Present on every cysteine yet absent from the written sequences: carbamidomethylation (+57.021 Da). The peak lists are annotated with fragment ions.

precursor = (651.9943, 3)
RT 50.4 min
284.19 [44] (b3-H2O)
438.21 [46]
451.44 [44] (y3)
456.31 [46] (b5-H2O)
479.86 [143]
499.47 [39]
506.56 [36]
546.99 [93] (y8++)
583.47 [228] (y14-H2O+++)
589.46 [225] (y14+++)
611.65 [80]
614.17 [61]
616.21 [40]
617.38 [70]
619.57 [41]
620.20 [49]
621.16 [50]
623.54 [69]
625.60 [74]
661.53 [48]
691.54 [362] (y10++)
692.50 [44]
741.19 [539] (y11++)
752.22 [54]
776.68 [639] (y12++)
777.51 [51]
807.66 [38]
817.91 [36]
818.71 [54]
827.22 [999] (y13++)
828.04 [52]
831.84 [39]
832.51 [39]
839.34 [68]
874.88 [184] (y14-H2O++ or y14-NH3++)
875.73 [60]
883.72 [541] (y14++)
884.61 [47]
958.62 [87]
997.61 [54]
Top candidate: STLTAVCEERDQLLYR
Certainty: 99%
Mods: only the fixed ones
Calculated mass: 1952.9626 Da
Mass error: -0.8 ppm
Backbone bonds with an ion: 7 of 15
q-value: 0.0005
Protein: Golgin B1 (Golgb1, G3V6A8)
Position in protein: 729-744
Order taken from the database: S1-T2, C7-E8, E9-L13, L14-R16

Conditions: Species of origin: Rattus norvegicus. Digestion enzyme: trypsin. Instrument | LTQ Orbitrap Elite. Fragment masses are of low resolution, good to about 0.5 m/z.